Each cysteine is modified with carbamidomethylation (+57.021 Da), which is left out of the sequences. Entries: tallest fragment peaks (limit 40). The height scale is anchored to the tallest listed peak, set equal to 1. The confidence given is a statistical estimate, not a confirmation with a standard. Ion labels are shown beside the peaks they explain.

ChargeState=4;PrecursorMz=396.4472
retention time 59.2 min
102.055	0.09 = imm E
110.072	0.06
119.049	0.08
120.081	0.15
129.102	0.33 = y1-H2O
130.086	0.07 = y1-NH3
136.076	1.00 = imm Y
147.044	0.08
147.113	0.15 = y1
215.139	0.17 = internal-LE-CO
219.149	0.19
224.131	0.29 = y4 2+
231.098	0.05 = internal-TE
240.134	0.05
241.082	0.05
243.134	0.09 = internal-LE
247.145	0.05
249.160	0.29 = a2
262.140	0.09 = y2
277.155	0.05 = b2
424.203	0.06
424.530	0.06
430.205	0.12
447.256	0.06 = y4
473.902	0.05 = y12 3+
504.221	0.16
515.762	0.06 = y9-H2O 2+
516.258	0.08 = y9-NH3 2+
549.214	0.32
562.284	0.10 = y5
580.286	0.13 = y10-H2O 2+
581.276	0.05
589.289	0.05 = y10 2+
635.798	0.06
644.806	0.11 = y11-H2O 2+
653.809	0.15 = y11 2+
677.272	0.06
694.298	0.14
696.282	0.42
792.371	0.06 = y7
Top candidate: YLEEQKTEN[+0.9840]GKDK, probability 0.99
Modified residues: deamidation on N9
Matched intensity: 62%
From protein: Thyroid hormone receptor-associated protein 3 (THRAP3, Q9Y2W1)
Position in protein: 348-360
Neutral mass: 1581.760 Da
Residues whose order the peaks leave open: E4-K6, T7-E8, G10-K11

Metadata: Derived from Homo sapiens. Recorded for this sample: material: FFPE prostate tissue; extract: whole cell protein extract; method: super-SILAC spike-in, SAX fractionation, Q Exactive. Enzyme: trypsin. Spectra were acquired by HCD fragmentation.